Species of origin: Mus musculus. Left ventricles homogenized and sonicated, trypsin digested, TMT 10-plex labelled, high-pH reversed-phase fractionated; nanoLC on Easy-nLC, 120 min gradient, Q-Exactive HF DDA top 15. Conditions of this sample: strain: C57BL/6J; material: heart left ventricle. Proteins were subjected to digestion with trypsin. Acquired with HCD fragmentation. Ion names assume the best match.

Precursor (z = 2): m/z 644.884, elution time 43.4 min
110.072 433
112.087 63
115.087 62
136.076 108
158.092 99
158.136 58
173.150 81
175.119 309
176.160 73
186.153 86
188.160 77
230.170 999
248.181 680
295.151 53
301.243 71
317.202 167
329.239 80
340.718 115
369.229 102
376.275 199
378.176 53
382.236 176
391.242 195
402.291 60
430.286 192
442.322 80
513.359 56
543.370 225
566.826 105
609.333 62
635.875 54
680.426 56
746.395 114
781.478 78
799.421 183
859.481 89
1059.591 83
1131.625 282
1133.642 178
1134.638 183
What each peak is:
y1+ +R	175.119
y5+	609.333
y6+ +H	746.395
y7+ +L	859.481
b1+ +[TMT6plex]-S	317.202
b2+ +L	430.286
b3+ +L	543.370
b4+ +H	680.426
b4++	340.718
b5+ +T	781.478
b5++	391.242
y1-NH3+	158.092
y3-NH3+	378.176
b5-H2O++	382.236
a2+	402.291
precursor-H2O++	635.875
imm. H	110.072
imm. R-NH3	112.087
imm. Y	136.076
intact tag	230.170
Shortlist:
* [TMT6plex]-SLLHTLYGR (prob. 99%)
Elemental formula: C56[13C]4H98N15[15N]O15 | Calculated mass: 1287.7502 Da | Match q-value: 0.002 | Source protein: Succinate dehydrogenase [ubiquinone] flavoprotein subunit, mitochondrial (Sdha, Q8K2B3) | Precursor neutral mass: 1287.753 Da | Order not fixed by the main ion series: L6-G8